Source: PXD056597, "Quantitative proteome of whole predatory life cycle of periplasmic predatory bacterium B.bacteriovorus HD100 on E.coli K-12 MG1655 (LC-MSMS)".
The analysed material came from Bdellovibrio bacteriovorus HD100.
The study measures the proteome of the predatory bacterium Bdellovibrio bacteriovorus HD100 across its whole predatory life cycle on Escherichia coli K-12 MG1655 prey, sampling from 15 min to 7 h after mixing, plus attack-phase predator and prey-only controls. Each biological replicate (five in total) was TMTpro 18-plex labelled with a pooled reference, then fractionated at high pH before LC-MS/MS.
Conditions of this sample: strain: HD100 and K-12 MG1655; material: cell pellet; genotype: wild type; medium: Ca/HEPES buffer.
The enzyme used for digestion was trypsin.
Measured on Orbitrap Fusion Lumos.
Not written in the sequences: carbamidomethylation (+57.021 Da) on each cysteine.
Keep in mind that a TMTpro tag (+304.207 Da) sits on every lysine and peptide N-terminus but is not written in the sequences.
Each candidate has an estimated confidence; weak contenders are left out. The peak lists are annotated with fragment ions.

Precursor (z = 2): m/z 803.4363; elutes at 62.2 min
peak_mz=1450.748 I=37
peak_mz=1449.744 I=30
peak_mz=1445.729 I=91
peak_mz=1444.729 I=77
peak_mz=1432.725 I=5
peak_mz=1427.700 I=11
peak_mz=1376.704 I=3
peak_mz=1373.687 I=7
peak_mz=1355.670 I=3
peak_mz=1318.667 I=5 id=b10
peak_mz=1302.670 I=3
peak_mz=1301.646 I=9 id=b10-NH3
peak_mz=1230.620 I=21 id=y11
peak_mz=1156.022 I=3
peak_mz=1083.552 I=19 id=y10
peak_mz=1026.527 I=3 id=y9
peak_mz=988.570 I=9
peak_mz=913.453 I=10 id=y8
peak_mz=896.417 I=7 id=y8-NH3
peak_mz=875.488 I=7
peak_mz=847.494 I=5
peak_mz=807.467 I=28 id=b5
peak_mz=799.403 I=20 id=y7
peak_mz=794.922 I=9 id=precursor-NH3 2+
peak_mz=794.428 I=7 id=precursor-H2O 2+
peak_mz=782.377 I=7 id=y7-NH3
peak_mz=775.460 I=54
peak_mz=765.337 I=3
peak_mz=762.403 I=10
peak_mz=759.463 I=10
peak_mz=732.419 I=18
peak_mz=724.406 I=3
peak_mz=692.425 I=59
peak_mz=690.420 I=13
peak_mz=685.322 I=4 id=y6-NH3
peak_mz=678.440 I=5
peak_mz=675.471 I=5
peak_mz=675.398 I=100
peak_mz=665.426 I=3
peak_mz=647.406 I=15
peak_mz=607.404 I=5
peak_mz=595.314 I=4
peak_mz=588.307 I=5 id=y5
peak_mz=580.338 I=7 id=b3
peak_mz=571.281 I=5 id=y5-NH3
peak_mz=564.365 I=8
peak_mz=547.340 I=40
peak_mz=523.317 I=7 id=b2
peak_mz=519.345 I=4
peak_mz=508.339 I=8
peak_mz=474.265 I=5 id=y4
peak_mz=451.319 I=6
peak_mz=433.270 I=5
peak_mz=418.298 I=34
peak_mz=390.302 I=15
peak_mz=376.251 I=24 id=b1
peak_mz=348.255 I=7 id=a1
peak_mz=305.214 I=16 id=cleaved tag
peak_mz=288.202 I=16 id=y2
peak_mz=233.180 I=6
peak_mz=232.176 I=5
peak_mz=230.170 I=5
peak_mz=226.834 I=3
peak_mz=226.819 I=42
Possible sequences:
- AFGLNPNNGELR - confident
Modifications: only the fixed ones; Elemental formula: C64[13C]7H113N19[15N]2O21; Theoretical neutral mass: 1604.8595 Da; Mass error: -0.9 ppm; Matched intensity: 24%; Species: Bdellovibrio bacteriovorus; Observed mass: 1604.858 Da; Residues the ladder does not order: P6-N7, G9-E10, L11-R12